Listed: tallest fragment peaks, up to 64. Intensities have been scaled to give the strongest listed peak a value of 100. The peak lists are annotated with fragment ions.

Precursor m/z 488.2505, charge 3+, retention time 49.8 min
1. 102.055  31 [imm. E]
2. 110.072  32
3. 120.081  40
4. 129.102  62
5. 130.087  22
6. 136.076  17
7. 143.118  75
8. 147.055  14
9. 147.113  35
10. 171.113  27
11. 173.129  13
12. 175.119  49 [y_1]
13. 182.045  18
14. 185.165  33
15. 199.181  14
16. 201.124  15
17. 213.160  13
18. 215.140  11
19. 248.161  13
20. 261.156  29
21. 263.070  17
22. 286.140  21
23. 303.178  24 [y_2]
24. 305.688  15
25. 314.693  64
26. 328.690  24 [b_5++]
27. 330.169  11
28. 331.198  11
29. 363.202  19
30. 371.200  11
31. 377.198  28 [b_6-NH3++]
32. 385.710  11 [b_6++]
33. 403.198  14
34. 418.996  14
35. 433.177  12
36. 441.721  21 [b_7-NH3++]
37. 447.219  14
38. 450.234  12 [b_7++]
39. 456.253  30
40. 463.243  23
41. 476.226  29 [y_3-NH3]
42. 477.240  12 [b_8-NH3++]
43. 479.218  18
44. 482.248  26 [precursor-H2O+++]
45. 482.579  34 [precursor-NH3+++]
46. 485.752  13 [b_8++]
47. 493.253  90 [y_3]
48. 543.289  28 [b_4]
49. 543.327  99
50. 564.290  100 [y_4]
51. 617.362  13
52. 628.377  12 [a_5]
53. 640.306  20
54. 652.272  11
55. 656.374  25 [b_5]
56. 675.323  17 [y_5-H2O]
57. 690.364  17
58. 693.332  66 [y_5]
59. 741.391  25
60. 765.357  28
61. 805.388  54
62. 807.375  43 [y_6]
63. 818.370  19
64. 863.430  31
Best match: RKEELNEAW(+3.99)QR (90%)
Monoisotopic mass: 1461.7324 Da
Explained intensity: 39%
Cleavages seen: 7 of 10
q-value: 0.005
Protein's organism: Drosophila melanogaster

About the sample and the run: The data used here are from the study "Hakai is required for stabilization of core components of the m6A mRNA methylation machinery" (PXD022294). Sample organism: Drosophila melanogaster. Sample details: strain: S2R+; material: cells; genotype: control knockdown (lacZ dsRNA). Proteolysis: trypsin. Note that the data were acquired on Q Exactive Plus with HCD fragmentation.